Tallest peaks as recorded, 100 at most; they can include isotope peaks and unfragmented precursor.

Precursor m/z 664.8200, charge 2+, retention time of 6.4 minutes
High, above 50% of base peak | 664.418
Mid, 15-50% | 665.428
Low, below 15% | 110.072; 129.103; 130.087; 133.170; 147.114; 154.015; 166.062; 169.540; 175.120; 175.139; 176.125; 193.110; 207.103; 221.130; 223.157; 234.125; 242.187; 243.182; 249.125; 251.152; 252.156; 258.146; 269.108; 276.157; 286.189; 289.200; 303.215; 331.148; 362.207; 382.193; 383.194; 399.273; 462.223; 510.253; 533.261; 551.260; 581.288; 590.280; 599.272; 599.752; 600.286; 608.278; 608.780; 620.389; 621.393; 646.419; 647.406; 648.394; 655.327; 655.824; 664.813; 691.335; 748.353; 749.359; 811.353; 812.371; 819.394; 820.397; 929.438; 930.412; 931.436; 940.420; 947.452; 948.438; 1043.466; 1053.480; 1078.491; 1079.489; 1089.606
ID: IHMQAGTGAGEEK
Reliability: secure, 99%
Formula: C54H89N17O20S; Bond coverage: 11 of 12; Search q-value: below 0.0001; Protein: Cytochrome C biogenesis protein transmembrane region (DEACI_0224, A0A8S0WHU2); Protein positions: 112-124; Organism: Acididesulfobacillus acetoxydans; Precursor neutral mass: 1327.625 Da; Residues whose order the peaks leave open: G10-E11
Fragment annotation: y11 (1078.49), b2 (251.15), y12++ (608.28), y11 iso1 (1079.49), y1-H2O (129.10), y12++ iso1 (608.78), b3 (382.19), y9 (819.39), y10 (947.45), y8 (748.35), a2 (223.16), y6 (590.28), immonium H (110.07), y9 iso1 (820.40), b4 (510.25), y2 (276.16), y4 (462.22), y1 (147.11), internal-HM (269.11), y1-NH3 (130.09), y2-H2O (258.15), y8 iso1 (749.36), internal-MQA (331.15), y10-H2O (929.44), b5 (581.29), y7 (691.34), y5 (533.26), b11 (1053.48), b2 iso1 (252.16), y12-H2O++ (599.27), b3 iso1 (383.19)

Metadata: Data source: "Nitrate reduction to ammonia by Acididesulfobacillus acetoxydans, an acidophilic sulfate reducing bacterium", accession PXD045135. This one is from Acididesulfobacillus acetoxydans. Conditions of this sample: strain: DSM 29876; material: cells; medium: anoxic basal medium with glycerol and yeast extract; time: mid-exponential phase; treatment: nitrate as electron acceptor (20 mM nitrate). Enzyme: trypsin. MS2 spectra: HCD, acquired on Orbitrap Exploris 480.